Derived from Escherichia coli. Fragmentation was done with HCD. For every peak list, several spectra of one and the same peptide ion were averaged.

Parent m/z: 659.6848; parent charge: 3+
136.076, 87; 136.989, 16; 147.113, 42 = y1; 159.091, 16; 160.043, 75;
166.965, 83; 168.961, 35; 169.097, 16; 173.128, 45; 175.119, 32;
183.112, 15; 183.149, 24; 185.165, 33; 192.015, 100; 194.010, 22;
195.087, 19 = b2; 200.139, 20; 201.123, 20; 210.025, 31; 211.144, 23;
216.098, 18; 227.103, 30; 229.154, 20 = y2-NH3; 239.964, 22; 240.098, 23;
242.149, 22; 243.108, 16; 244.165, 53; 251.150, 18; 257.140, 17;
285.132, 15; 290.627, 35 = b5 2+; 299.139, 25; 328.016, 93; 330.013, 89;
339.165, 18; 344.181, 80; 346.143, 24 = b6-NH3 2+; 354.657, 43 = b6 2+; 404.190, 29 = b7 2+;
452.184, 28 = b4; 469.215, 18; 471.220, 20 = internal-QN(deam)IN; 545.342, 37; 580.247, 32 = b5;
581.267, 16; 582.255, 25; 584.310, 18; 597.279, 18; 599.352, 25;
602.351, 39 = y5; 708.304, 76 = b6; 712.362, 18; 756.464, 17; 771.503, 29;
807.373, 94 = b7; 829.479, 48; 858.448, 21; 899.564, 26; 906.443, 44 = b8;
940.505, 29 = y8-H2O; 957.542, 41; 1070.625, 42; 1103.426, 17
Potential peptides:
  GHEQQQVVIQN(deam)INELVK (good)
  GHEQQQVVIQ(deam)NINELVK (speculative)
Too few site-determining ions to place the modification firmly.
Molecular formula: C85H141N25O29
Calculated mass: 1976.0327 Da
Share of listed intensity explained: 26%
From protein: Polyribonucleotide nucleotidyltransferase (pnp, P05055)
Species: Escherichia coli
Stretches of unproven order: G1-H2, E3-Q4, I9-I12, N13-V16